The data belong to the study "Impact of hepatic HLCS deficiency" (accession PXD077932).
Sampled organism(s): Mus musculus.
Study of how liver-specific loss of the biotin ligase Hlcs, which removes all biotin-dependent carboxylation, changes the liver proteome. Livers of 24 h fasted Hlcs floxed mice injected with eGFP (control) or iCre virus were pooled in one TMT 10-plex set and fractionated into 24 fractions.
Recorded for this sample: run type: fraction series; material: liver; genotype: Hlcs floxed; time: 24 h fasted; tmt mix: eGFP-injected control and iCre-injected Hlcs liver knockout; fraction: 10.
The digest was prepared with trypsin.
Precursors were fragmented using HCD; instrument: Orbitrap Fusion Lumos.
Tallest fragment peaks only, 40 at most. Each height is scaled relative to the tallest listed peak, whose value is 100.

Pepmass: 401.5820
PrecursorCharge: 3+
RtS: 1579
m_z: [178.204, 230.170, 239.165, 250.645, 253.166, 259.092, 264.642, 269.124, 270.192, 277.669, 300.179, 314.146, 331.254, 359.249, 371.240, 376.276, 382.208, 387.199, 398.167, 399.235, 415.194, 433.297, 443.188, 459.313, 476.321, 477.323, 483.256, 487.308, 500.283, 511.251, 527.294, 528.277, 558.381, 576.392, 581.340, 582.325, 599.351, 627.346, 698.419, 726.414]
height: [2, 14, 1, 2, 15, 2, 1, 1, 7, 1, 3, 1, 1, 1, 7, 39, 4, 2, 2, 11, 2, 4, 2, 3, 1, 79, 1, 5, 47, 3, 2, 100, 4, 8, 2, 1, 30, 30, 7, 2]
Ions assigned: y1 = 376.276 | y2 = 477.323 | y2^2+ = 239.165 | y3 = 576.392 | b2 = 270.192 | b3 = 399.235 | b4 = 528.277 | b4^2+ = 264.642 | b5 = 627.346 | b6 = 726.414 | y1-NH3 = 359.249 | y2-H2O = 459.313 | y3-H2O = 558.381 | b2-NH3 = 253.166 | b3-NH3 = 382.208 | b4-NH3 = 511.251 | a3 = 371.240 | a4 = 500.283 | a5 = 599.351 | a6 = 698.419 | int(EE) = 259.092 | int(REE) = 415.194 | tag ion = 230.170
Best match: LREEVVTK(tmt) (confident, 99%)
Modified residues: a TMT 6/10/11-plex tag on K8 | Molecular formula: C50[13C]4H96N13[15N]O16 | Mass error: +0.7 ppm | Explained intensity: 93% | Protein: Ras GTPase-activating-like protein IQGAP2 (Iqgap2, Q3UQ44) | Protein positions: 807-814 | Protein's organism: Mus musculus | Observed mass: 1201.724 Da | Order taken from the database: L1-R2